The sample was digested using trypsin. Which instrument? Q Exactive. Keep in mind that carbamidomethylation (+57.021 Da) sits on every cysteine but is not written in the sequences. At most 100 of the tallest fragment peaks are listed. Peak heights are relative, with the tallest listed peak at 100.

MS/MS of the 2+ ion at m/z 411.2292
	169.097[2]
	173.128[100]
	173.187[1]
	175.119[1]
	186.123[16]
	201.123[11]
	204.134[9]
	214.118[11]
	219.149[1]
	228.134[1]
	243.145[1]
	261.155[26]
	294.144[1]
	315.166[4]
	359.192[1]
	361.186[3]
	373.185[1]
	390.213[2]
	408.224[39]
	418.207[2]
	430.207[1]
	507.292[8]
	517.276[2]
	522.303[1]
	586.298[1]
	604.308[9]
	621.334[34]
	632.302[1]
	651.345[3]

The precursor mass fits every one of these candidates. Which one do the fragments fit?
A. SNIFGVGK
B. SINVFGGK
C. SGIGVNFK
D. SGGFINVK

B

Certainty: confident
Peak annotations:
mz,ion
204.134,y2+
261.155,y3+
408.224,y4+
507.292,y5+
621.334,y6+
201.123,b2+
315.166,b3+
186.123,y2-H2O+
243.145,y3-H2O+
390.213,y4-H2O+
604.308,y6-NH3+
173.128,a2+
214.118,internal NV
228.134,internal IN
361.186,internal NVF
418.207,internal NVFG